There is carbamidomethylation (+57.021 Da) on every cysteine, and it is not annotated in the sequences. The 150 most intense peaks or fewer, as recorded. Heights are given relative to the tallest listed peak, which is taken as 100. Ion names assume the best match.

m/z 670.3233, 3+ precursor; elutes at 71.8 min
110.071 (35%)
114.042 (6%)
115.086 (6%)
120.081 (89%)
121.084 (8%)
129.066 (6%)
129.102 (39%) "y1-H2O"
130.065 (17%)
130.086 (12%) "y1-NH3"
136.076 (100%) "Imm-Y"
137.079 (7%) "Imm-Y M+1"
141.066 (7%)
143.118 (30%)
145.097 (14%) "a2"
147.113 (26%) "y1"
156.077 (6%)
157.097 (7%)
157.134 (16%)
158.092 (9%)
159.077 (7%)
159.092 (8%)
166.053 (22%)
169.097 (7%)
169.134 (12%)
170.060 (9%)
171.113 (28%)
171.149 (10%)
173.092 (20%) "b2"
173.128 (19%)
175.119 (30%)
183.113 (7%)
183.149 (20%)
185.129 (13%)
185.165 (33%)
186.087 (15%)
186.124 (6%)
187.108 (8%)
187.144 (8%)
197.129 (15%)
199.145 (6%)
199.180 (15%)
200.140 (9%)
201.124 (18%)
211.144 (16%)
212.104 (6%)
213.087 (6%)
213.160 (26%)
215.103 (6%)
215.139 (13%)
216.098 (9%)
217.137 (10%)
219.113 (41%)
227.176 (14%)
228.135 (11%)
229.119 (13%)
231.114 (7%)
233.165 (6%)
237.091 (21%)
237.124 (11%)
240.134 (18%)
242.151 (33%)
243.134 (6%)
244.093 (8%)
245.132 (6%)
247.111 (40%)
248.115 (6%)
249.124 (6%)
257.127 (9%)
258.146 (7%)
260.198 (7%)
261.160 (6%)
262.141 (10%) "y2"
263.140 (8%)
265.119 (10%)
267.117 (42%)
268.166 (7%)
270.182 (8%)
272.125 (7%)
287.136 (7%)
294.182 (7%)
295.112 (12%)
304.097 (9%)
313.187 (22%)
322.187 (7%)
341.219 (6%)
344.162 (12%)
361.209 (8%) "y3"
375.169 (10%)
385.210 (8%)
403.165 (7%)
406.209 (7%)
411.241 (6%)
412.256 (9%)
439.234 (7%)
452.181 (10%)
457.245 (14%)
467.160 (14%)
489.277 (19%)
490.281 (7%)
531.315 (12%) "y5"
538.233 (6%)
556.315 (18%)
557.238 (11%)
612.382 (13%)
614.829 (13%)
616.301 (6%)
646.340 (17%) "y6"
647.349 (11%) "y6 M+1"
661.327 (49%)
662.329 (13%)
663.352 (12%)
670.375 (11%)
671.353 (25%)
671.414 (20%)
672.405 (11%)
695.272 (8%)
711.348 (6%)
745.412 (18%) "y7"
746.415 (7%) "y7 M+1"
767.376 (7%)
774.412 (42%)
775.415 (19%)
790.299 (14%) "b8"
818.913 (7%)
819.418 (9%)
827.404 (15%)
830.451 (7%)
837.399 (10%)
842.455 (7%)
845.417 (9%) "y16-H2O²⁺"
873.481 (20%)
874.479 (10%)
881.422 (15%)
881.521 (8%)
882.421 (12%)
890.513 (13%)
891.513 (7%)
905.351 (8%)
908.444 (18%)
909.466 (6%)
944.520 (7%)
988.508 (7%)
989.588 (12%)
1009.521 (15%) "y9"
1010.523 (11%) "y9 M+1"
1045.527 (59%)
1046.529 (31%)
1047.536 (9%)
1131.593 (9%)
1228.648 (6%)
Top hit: TAENAGMDPLTYVDGIVDK - firm
Theoretical neutral mass: 2007.9459 Da
Precursor error: +1.1 ppm
Intensity explained: 16%
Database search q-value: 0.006
Protein: Methionine--tRNA ligase (metG, A0A857DEP2)
Location: 57-75
Species: Dehalobacter restrictus

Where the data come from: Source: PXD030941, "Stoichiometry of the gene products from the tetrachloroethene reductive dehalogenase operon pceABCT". Derived from Dehalobacter restrictus. Digestion protease: trypsin. Measured on Orbitrap Exploris 480 (HCD).